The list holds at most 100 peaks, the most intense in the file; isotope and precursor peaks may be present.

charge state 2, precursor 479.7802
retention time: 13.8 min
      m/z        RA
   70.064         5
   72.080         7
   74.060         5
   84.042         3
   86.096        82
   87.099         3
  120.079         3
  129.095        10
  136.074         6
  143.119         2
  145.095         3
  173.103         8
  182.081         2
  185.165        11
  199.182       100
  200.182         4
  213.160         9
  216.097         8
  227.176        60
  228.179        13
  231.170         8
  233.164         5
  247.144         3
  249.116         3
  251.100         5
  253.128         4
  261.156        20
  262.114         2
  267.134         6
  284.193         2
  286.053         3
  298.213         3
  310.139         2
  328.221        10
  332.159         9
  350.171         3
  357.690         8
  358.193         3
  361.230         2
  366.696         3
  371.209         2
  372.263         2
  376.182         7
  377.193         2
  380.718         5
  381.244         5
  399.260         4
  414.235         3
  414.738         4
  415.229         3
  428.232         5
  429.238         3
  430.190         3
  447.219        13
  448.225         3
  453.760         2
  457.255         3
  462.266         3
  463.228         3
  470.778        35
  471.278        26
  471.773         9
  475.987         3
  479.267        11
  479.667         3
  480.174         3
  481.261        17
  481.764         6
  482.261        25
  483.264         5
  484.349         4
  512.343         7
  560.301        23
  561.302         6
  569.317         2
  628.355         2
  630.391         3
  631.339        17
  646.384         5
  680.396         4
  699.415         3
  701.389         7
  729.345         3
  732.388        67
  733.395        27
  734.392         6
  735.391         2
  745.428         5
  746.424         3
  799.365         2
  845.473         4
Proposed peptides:
* LLTALADNK (prob. 99%)
Intensity explained: 66%
Protein: Na(+)-translocating NADH-quinone reductase subunit F (nqrF, G4STF8)
Organism: Methylotuvimicrobium alcaliphilum
Annotation: a2 199.182, L/I immonium 86.096, y7 732.388, b2 227.176, precursor-18^2+ 470.778, y7 isotope 733.395, precursor-18^2+ isotope 471.278, y5 560.301, y2 261.156, y6 631.339, b2 isotope 228.179, y4 447.219, b3 328.221, y7-18^2+ 357.690, b5 512.343, y3 376.182, y7 2nd isotope 734.392, y5 isotope 561.302, b4-18 381.244, T immonium 74.060, b4 399.260, b7-18 680.396, a5 484.349, y8 845.473, y8-18^2+ 414.235, y7-18^2+ isotope 358.193, y4 isotope 448.225, L/I immonium isotope 87.099, y4-17 430.190, y7^2+ 366.696, y7 3rd isotope 735.391

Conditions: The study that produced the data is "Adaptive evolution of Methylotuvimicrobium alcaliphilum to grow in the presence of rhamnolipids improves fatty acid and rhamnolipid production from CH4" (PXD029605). The sample originates from Methylotuvimicrobium alcaliphilum 20Z. The sample: material: cells; medium: Pi medium with methane. The sample was digested using trypsin. Analysis was carried out on 6550 iFunnel Q-TOF LC/MS.